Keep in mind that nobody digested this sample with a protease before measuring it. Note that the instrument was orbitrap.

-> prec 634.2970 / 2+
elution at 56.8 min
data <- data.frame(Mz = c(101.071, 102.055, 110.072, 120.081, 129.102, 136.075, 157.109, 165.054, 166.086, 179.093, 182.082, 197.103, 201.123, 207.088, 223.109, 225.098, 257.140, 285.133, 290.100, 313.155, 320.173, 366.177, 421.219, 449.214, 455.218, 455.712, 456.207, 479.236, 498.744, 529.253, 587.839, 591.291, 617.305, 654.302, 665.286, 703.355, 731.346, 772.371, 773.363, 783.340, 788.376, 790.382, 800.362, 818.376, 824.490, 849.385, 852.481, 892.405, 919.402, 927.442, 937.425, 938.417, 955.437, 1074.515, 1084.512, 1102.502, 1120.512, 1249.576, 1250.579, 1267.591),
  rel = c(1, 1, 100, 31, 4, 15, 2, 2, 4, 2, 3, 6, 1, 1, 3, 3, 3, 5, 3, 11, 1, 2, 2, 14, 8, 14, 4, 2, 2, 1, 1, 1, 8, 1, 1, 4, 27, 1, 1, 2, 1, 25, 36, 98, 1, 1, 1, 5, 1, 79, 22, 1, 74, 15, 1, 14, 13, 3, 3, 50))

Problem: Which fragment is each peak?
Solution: 166.086 y1 +F, 313.155 y2 +F, 320.173 b2 +RY, 449.214 b3 +E, 617.305 b5 +PA, 731.346 b6 +N, 366.177 b6++, 818.376 b7 +S, 955.437 b8 +H, 1102.502 b9 +F, 800.362 b7-H2O, 937.425 b8-H2O, 938.417 b8-NH3, 421.219 a3, 703.355 a6, 790.382 a7, 927.442 a8, 1074.515 a9, 1267.591 precursor, 197.103 int SH-CO, 207.088 int SH-H2O, 225.098 int SH, 257.140 int HF-CO, 285.133 int HF, 654.302 int PANSHF, 102.055 imm(E), 110.072 imm(H), 120.081 imm(F), 136.075 imm(Y)

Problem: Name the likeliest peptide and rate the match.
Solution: {"RYEPANSHFF": "high"}

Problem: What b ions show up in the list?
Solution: b2, b3, b5, b6, b7, b8 and b9.

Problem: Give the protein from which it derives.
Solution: WD repeat and FYVE domain-containing protein 3 (WDFY3, Q8IZQ1), residues 697 to 706.

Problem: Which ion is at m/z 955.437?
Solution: At m/z 955.437: b8, corresponding to the first 8 residues (RYEPANSH), charge 1+.